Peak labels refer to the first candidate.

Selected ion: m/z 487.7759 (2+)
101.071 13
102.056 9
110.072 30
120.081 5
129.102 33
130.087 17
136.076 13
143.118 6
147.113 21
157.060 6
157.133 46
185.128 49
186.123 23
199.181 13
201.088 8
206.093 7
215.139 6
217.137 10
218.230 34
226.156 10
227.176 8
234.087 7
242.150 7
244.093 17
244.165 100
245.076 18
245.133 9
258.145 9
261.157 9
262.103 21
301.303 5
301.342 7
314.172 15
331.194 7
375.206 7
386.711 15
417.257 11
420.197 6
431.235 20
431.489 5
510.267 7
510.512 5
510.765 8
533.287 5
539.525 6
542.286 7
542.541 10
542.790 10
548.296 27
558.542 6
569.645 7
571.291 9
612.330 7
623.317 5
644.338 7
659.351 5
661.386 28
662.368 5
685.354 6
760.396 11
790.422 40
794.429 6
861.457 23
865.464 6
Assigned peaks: y1 = 147.113, y3 = 417.257, y4 = 548.296, y5 = 661.386, y5^2 = 331.194, y6 = 790.422, y7 = 861.457, y7^2 = 431.235, b2 = 185.128, b3 = 314.172, y1-H2O = 129.102, y1-NH3 = 130.087, y6-H2O^2 = 386.711, a2 = 157.133, imm(E) = 102.056
Leading candidate: LAEIMNRK (prob. 0.99)
Mods: none
Formula: C41H75N13O12S
Precursor error: -0.7 ppm
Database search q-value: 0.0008
Measured neutral mass: 973.537 Da
Stretches of unproven order: N6-R7

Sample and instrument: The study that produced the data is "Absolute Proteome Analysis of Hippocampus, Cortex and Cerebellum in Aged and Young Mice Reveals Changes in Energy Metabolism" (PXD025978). This one is from Mus musculus. Conditions of this sample: strain: C57BL/10J; extract: SDS lysate, MED FASP LysC and trypsin digest. Peptides were produced with trypsin as the protease. Recorded with HCD fragmentation (instrument: Q Exactive HF).